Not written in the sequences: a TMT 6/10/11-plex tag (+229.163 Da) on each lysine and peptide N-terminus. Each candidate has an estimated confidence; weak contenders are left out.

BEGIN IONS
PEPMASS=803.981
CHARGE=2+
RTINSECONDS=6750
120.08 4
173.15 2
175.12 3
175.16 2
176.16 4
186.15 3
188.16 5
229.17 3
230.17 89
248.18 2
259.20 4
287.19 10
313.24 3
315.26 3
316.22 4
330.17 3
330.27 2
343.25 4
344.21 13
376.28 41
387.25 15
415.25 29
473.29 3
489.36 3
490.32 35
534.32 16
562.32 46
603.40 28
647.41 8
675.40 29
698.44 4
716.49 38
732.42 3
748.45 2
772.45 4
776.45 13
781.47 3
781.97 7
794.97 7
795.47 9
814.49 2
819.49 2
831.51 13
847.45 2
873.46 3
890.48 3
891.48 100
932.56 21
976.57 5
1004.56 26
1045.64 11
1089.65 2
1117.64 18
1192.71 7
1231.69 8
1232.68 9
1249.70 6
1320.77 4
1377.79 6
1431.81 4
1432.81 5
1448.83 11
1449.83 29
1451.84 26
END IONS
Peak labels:
376.28,y1+ +K
490.32,y2+ +N
603.40,y3+ +L
716.49,y4+ +I
831.51,y5+ +D
932.56,y6+ +T
1045.64,y7+ +L
1192.71,y8+ +F
1320.77,y10+ +GA
287.19,b1+ +G
344.21,b2+ +G
415.25,b3+ +A
562.32,b4+ +F
675.40,b5+ +L
776.45,b6+ +T
891.48,b7+ +D
1004.56,b8+ +I
1117.64,b9+ +L
1231.69,b10+ +N
473.29,y2-NH3+
814.49,y5-NH3+
873.46,b7-H2O+
259.20,a1+
316.22,a2+
387.25,a3+
534.32,a4+
647.41,a5+
748.45,a6+
976.57,a8+
1089.65,a9+
794.97,parent-H2O++
795.47,parent-NH3++
330.17,int LTD
120.08,imm F
230.17,cleaved tag
1232.68,b10+ M+1
ID: GGAFLTDILNK, 0.99
Modifications: only the fixed ones; Elemental formula: C68[13C]8H125N15[15N]2O20; Calculated monoisotopic mass: 1605.9496 Da; Matched intensity: 81%; Bond coverage: 10 of 10; Organism: Drosophila melanogaster; Neutral mass: 1605.947 Da; Residues whose order the peaks leave open: none

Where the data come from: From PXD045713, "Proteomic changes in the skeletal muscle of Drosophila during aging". This one is from Drosophila melanogaster. The sample: run type: fraction series; strain: w1118; material: thorax (skeletal muscle), male; mixed conditions: age 1 week and 8 weeks; fraction: 10. Cleavage enzyme: trypsin. Fragmentation by HCD; spectra measured on Orbitrap Fusion.